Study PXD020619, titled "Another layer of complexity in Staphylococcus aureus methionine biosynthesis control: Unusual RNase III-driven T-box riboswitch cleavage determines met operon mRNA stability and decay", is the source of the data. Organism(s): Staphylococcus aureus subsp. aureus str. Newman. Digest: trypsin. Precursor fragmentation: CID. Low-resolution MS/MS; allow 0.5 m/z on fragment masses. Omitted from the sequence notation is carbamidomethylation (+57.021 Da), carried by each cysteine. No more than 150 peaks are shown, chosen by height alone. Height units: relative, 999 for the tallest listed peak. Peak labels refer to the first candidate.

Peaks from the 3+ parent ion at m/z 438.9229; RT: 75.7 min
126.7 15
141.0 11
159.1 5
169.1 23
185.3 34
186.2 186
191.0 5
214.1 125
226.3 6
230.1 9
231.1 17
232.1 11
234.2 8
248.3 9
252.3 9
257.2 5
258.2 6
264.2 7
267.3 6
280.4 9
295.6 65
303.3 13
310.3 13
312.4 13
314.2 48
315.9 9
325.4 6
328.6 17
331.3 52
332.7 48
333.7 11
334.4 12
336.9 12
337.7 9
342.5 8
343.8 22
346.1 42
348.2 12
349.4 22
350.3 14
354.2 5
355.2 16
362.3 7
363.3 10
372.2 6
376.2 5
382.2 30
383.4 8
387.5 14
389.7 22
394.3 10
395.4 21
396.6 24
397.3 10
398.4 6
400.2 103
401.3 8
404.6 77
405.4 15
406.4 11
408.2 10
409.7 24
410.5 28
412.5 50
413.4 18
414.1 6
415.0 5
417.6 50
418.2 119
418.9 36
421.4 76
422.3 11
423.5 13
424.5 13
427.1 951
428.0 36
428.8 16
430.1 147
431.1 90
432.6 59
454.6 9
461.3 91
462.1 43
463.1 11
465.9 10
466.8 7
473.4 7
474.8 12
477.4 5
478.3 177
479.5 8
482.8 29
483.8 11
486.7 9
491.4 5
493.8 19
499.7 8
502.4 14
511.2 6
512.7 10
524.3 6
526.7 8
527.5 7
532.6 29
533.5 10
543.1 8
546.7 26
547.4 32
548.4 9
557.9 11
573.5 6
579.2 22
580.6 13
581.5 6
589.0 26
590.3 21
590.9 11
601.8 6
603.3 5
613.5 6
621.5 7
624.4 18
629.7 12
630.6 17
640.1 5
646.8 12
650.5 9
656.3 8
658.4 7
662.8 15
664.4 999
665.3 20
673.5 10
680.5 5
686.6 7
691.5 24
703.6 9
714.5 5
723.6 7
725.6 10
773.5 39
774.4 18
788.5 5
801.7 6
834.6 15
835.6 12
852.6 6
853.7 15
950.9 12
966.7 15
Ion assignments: 185.3 [y1+], 314.2 [y2+], 461.3 [y3+], 427.1 [y6++], 349.4 [b3+], 691.5 [b6+], 418.2 [y6-H2O++], 331.3 [b3-H2O+]
First choice: K[Label:13C(6)15N(2)]LVIQTYFER[Label:13C(6)15N(4)] (very strong)
Modified residues: a heavy SILAC label on K1 and a heavy SILAC label on R10 | Formula: C49[13C]12H97N9[15N]6O16 | Calculated mass: 1313.7462 Da | Mass error: +0.5 ppm | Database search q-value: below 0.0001 | Source protein: 5-methyltetrahydropteroyltriglutamate--homocysteine methyltransferase (metE, A6QE38) | Location: 232-241 | Taxon: Staphylococcus aureus | Order not shown by the fragments: K1-V3, Q5-T6